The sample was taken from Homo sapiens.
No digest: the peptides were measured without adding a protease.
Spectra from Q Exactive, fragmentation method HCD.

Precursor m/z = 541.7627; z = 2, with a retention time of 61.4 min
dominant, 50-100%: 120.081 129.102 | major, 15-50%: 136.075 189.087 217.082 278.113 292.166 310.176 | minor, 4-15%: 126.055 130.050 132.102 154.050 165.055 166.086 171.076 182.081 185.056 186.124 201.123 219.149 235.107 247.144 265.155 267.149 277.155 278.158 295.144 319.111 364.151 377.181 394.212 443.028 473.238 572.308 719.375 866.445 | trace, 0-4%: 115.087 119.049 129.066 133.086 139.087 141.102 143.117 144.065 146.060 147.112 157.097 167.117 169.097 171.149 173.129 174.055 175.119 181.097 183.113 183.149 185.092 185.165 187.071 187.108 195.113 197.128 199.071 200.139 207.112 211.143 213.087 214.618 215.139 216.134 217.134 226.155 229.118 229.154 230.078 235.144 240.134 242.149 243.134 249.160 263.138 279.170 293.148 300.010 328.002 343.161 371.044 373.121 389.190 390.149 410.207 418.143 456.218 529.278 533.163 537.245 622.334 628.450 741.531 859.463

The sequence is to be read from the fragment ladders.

Precursor record: m/z 541.7627 | charge 2+ | neutral mass 1081.511 Da.

y ladder, starting at 19.018 for water plus a proton, read from the C-terminus:
y1 182.081: +163.063 = Y
y2 310.176: +128.095 = K
y3 473.238: +163.062 = Y
y4 572.308: +99.070 = V
y5 719.375: +147.067 = F
y6 866.445: +147.070 = F
The whole peptide (MH+) lies 216.07 above the last y ion, matching tentatively D + T, or E + S, order unknown

b series | from N-terminus | start H+ (1.007):
b2 217.082: +216.075 = tentatively C + L/I, or D + T, or E + S, order unknown
b3 364.151: +147.069 = F

The steps fix <216.075>FFVYKY, where a mass stands for residues that they leave open.

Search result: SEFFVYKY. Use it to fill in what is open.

Gap 216.075 -> SE (216.075)
Whole peptide: calculated 1081.512 Da, measured 1081.511.

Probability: 99%
Matched peaks: 120.081 is immonium F, 136.075 is immonium Y, 182.081 is y1+, 189.087 is a2+, 199.071 is b2-H2O+, 217.082 is b2+, 292.166 is y2-H2O+, 293.148 is y2-NH3+, 310.176 is y2+, 364.151 is b3+, 394.212 is internal-FFV, 410.207 is internal-FVY, 473.238 is y3+, 572.308 is y4+, 719.375 is y5+, 866.445 is y6+